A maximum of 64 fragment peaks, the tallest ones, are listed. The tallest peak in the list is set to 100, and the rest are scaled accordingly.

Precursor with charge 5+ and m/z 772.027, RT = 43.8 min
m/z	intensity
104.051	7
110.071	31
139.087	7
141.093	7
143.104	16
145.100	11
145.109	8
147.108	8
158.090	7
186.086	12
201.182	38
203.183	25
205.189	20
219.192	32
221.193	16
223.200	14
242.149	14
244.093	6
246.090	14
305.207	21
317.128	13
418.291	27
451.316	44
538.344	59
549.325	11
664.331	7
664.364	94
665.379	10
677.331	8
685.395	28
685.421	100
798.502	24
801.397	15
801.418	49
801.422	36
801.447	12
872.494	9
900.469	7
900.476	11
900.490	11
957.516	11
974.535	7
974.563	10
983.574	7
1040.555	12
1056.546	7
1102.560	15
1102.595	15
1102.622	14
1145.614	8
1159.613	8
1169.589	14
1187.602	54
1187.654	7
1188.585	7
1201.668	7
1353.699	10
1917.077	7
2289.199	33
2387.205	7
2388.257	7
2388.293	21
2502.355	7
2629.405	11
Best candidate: (itraq8)-LMDHVGTEPSIK(itraq8)EDQVIQLMNAIFSK(itraq8)
ID confidence: 99%
Alternative assignments: -
Modified residues: an iTRAQ 8-plex tag on the N-terminus, an iTRAQ 8-plex tag on K12 and an iTRAQ 8-plex tag on K26
Monoisotopic mass: 3855.1042 Da
Intensity explained: 58%
Bonds covered: 15 of 25
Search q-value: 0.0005
Source protein: Dolichyl-diphosphooligosaccharide--protein glycosyltransferase subunit 2 (RPN2, A0ABI8AH34)
Organism: Felis catus
Observed mass: 3855.099 Da
Matched peaks: 451.316 y1 | 538.344 y2 | 685.421 y3 | 798.502 y4 | 983.574 y6 | 418.291 b1 | 664.364 b3 | 801.422 b4 | 900.490 b5 | 957.516 b6 | 1187.602 b8 | 1917.077 b12 | 2289.199 b15 | 2388.257 b16 | 2629.405 b18 | 1040.555 b7-H2O | 1169.589 b8-H2O | 1353.699 b10-H2O | 677.331 b10-H2O++ | 872.494 a5 | 1159.613 a8 | 158.090 int NA-CO | 186.086 int NA | 242.149 int IQ | 244.093 int DQ | 246.090 int MN | 317.128 int MNA | 104.051 M immonium | 110.071 H immonium

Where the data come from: Taxonomy: Felis catus. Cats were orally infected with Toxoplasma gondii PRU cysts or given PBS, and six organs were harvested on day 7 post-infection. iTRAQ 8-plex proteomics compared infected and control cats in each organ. Digested with trypsin. Source instrument: TripleTOF 5600.